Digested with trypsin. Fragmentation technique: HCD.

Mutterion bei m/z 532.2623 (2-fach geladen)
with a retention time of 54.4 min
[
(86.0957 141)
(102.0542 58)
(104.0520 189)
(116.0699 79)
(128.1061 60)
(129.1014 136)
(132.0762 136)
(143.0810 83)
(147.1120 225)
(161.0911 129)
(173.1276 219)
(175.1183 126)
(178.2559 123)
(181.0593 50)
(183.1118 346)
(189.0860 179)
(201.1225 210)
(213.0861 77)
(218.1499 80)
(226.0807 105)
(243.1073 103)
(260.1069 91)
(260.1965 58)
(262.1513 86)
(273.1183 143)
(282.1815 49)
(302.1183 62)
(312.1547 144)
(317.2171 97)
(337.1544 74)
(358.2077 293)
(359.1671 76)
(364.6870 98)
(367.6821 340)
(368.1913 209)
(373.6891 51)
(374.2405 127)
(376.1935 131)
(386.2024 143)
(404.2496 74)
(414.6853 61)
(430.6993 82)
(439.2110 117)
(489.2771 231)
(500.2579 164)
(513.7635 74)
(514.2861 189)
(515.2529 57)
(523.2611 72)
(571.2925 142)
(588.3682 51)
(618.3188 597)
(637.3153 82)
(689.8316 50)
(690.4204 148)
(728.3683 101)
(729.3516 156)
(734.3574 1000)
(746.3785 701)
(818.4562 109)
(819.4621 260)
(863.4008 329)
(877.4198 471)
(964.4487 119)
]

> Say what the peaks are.
102.0542 is E immonium, 173.1276 is a(2)+, 175.1183 is y(1)+, 183.1118 is b(2)-H2O+, 201.1225 is b(2)+, 262.1513 is y(2)+, 312.1547 is b(3)-H2O+, 359.1671 is y(6)-NH3++, 367.6821 is y(6)++, 523.2611 is y(4)+, 734.3574 is y(6)+, 863.4008 is y(7)+, 964.4487 is y(8)+

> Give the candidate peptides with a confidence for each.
{"VTEPNNFSR": "95%"}
Further peaks fit a co-eluting peptide: NQETAISVAK, 2+, precursor 530.79. Ions: 147.1120 is y(1)+, 218.1499 is y(2)+, 243.1073 is b(2)+, 317.2171 is y(3)+, 404.2496 is y(4)+, 588.3682 is y(6)+, 818.4562 is y(8)+